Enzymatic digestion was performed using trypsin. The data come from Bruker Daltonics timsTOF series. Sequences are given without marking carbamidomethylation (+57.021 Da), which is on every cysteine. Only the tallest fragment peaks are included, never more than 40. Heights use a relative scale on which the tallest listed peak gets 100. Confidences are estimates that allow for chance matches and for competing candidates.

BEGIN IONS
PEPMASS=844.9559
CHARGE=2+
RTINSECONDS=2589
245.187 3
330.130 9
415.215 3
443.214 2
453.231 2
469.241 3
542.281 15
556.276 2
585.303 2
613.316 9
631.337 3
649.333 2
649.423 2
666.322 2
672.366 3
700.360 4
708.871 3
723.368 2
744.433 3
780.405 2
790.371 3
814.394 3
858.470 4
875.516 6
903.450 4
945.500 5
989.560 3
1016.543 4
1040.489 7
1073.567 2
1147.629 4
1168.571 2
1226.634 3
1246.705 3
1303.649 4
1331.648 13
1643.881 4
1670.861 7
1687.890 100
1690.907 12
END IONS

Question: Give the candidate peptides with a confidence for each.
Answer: AEEIVASNPEKYLLL, 99%

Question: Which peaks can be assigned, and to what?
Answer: y2+ at 245.187 | b3+ at 330.130 | b4+ at 443.214 | internal NPEK at 469.241 | b5+ at 542.281 | b6+ at 613.316 | y5+ at 649.423 | b12++ at 666.322 | b7+ at 700.360 | internal PEKYLL at 744.433 | b8+ at 814.394 | y7+ at 875.516 | y8+ at 989.560 | b10+ at 1040.489 | y10+ at 1147.629 | b11+ at 1168.571 | y11+ at 1246.705 | a12+ at 1303.649 | b12+ at 1331.648

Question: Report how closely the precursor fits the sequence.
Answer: The m/z calculates to 844.9589, so the error is -3.6 ppm.